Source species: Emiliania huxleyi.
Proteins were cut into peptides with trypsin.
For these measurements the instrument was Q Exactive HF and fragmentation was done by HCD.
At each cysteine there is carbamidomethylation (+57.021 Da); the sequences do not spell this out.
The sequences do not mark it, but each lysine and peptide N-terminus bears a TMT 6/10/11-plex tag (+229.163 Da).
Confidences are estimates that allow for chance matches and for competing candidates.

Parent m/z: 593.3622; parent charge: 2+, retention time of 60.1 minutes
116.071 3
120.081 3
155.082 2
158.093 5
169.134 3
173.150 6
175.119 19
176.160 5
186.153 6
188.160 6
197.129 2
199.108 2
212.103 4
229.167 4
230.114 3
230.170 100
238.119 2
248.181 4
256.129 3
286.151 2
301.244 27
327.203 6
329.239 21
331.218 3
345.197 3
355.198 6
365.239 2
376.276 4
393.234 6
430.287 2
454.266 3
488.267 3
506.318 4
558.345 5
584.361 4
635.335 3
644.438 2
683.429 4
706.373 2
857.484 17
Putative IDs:
1. VPTGVVTQR [0.98]
Molecular formula: C49[13C]4H93N14[15N]O15
Precursor error: +1.5 ppm
Intensity explained: 68%
Organism: Emiliania huxleyi
Measured neutral mass: 1184.710 Da
Order not fixed by the main ion series: P2-G4, V6-Q8
Assigned peaks: y1-NH3 (158.093), y1 (175.119), whole tag (230.170), int. PTG-H2O (238.119), int. PTG (256.129), y2-NH3 (286.151), a1 (301.244), b1 (329.239), int. PTGV (355.198), int. PTGVV (454.266), b4 (584.361), b5 (683.429), y8 (857.484)